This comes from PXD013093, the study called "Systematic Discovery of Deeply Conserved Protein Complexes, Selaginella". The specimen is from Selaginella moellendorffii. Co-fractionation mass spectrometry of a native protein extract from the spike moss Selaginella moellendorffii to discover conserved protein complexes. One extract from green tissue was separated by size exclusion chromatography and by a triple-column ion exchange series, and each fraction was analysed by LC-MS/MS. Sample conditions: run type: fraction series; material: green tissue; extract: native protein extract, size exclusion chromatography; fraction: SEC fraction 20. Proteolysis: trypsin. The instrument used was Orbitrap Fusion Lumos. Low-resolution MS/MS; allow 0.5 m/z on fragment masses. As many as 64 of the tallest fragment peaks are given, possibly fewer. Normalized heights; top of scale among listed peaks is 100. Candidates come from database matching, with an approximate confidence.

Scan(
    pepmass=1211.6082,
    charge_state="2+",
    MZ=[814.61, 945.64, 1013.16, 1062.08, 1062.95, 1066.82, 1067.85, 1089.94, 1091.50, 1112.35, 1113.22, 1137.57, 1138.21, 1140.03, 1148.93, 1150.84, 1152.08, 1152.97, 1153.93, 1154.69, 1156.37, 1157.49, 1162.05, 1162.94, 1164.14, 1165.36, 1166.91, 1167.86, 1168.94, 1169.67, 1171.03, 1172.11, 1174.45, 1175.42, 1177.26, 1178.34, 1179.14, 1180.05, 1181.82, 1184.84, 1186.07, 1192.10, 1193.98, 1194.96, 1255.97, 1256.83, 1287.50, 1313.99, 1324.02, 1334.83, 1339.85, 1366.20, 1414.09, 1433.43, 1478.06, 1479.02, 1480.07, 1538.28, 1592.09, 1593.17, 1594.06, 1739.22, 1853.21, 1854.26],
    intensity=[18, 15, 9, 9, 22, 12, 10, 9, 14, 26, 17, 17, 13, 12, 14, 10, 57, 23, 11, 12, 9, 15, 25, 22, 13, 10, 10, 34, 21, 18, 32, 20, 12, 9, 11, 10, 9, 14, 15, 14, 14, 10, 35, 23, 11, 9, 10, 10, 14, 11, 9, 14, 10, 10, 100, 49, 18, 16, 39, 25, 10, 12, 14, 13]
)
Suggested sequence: QIQSLNFNPGGVTSM[Oxidation]LQVVDMK 65%; alternatively QIQSLNFNPGGVTSMLQVVDM[Oxidation]K 20%
Too few site-determining ions to place the modification firmly.
Peak identities (top candidate):
814.61,b7-NH3 or y7-H2O
945.64,b8
1066.82,y9
1067.85,y9 isotope
1091.50,y20^2
1150.84,y10-NH3
1167.86,y10
1168.94,y10 isotope
1255.97,b12
1256.83,b12 isotope
1324.02,y12
1339.85,b13-NH3
1478.06,y14
1479.02,y14 isotope
1592.09,y15
1593.17,y15 isotope
1739.22,y16
1853.21,y17
1854.26,y17 isotope